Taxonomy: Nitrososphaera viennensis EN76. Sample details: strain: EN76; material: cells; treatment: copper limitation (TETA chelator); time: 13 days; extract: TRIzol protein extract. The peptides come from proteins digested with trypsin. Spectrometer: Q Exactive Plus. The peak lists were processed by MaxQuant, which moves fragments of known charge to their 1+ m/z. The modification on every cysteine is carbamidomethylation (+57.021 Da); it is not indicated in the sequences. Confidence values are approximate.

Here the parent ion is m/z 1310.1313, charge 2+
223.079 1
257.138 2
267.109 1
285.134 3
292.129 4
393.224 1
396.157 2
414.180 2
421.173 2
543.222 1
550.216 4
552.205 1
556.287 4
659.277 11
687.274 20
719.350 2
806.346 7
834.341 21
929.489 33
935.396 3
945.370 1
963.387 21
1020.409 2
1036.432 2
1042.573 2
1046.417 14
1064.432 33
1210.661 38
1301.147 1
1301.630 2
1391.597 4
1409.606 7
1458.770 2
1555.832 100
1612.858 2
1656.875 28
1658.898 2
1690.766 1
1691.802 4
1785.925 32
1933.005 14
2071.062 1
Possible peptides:
1. YQEEHFETPFTPALPLYYAFR, 0.99
Mods: none
Molecular formula: C127H171N27O34
Error: -0.0 ppm
Backbone bonds with an ion: 14 of 20
Protein: Uncharacterized aminotransferase OR putativesoluble hydrogenase, small subunit (NVIE_011960, A0A060HFQ8)
Taxon: Nitrososphaera viennensis
Neutral mass: 2618.248 Da
Stretches of unproven order: Y1-Q2, F10-T11, P12-A13, P15-L16, A19-R21
Peak labels: 1555.832 [y13] | 1210.661 [y10] | 1064.432 [b8] | 929.489 [y7] | 1785.925 [y15] | 1656.875 [y14] | 963.387 [b7] | 834.341 [b6] | 687.274 [b5] | 1046.417 [b8-H2O] | 1933.005 [y16] | 659.277 [a5] | 806.346 [a6] | 1409.606 [b11] | 292.129 [b2] | 1391.597 [b11-H2O] | 550.216 [b4] | 556.287 [y4] | 285.134 [int(HF)] | 935.396 [a7] | 1458.770 [y12] | 421.173 [b3] | 1036.432 [a8] | 1301.630 [precursor-NH3++] | 414.180 [int(EHF)] | 719.350 [y5] | 1042.573 [y8] | 257.138 [int(HF-CO)] | 1690.766 [b14] | 945.370 [b7-H2O] | 393.224 [y3] | 267.109 [int(EH)] | 543.222 [int(EEHF)]